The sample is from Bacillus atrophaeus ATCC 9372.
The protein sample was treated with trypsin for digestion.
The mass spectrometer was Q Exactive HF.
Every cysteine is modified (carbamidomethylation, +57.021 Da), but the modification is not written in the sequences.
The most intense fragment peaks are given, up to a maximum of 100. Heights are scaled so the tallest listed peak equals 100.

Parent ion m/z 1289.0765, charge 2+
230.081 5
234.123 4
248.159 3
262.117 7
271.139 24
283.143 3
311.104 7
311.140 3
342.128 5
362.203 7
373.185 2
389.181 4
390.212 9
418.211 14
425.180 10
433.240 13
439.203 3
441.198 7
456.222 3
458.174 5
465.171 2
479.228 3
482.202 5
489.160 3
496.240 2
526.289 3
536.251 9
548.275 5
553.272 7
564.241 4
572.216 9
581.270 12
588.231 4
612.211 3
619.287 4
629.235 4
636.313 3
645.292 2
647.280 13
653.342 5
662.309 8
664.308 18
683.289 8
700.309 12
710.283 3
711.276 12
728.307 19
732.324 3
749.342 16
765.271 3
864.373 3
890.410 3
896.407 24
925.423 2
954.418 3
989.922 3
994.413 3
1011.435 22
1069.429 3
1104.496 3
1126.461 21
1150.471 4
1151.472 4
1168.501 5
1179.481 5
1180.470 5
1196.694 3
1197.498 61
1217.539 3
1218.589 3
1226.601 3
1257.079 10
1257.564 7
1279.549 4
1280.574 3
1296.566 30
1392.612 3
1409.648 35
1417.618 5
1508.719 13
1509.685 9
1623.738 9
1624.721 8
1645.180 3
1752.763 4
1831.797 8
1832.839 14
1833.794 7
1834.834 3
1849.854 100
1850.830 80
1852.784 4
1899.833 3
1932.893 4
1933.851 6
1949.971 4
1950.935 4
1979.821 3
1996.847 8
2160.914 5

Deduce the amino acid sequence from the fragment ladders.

At charge 2+, a precursor m/z of 1289.0765 gives a neutral mass of 2576.138 Da.

Beginning at water plus a proton (19.018), read the y ions from the C-terminus:
y2 248.159: +229.141 = a gap, perhaps K + T
y3 362.203: +114.044 = N
y4 433.240: +71.037 = A
y6 662.309: +229.069 = a gap, perhaps D + N
y7 749.342: +87.033 = S
y8 896.407: +147.065 = F
y9 1011.435: +115.028 = D
y10 1126.461: +115.026 = D
y11 1197.498: +71.037 = A
y12 1296.566: +99.068 = V
y13 1409.648: +113.082 = L/I
y14 1508.719: +99.071 = V
y15 1623.738: +115.019 = D
Mass difference, last y ion to MH+: 953.41 = a gap, not read here

b series, read from the N-terminus, beginning at a proton (1.007):
b? 271.139: +270.132 = a gap, perhaps N + R
b? 418.211: +147.072 = F
b? 581.270: +163.059 = Y
b? 728.307: +147.037 = M(+15.99)
b? 1069.429: +341.122 = a gap, not read here
b? 1168.501: +99.072 = V

Joining the ladders at b 728.307 and y 1623.738: 226.11 = a gap, perhaps E + P

What the steps support is [270.132 Da]FYM(+15.99)[226.11 Da]DVLVADDFS[229.069 Da]AN[229.141 Da]; they leave the rest open. Leu and Ile weigh the same, so both are written L.

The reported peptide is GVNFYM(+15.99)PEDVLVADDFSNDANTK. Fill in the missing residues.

270.132 = GVN (calculated 270.133)
226.11 = PE (calculated 226.095)
229.069 = ND (calculated 229.070)
229.141 = TK (calculated 229.143)
Whole peptide: calculated 2576.138 Da, measured 2576.138.

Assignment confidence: 0.99
Ions assigned:
internal NF-CO: 234.123
y2: 248.159
internal NF: 262.117
b3: 271.139
internal FY-CO: 283.143
internal YM(+15.99): 311.104
internal FY: 311.140
internal PED: 342.128
y3: 362.203
a4: 390.212
b4: 418.211
internal NFY: 425.180
y4: 433.240
internal PEDV: 441.198
internal FYM(+15.99): 458.174
a5: 553.272
b5-NH3: 564.241
internal NFYM(+15.99): 572.216
b5: 581.270
y6: 662.309
b6-CH4SO: 664.308
a6: 700.309
b6-NH3: 711.276
b6: 728.307
y7-NH3: 732.324
y7: 749.342
y8: 896.407
y17^2: 925.423
y18-H2O^2: 989.922
y9-NH3: 994.413
y9: 1011.435
b9: 1069.429
b10-CH4SO: 1104.496
y10: 1126.461
b10-H2O: 1150.471
b10-NH3: 1151.472
b10: 1168.501
y11-H2O: 1179.481
y11-NH3: 1180.470
y11: 1197.498
precursor-CH4SO^2: 1257.079
y12-NH3: 1279.549
precursor-NH3^2: 1280.574
y12: 1296.566
y13-NH3: 1392.612
y13: 1409.648
y14: 1508.719
y15: 1623.738
y17: 1849.854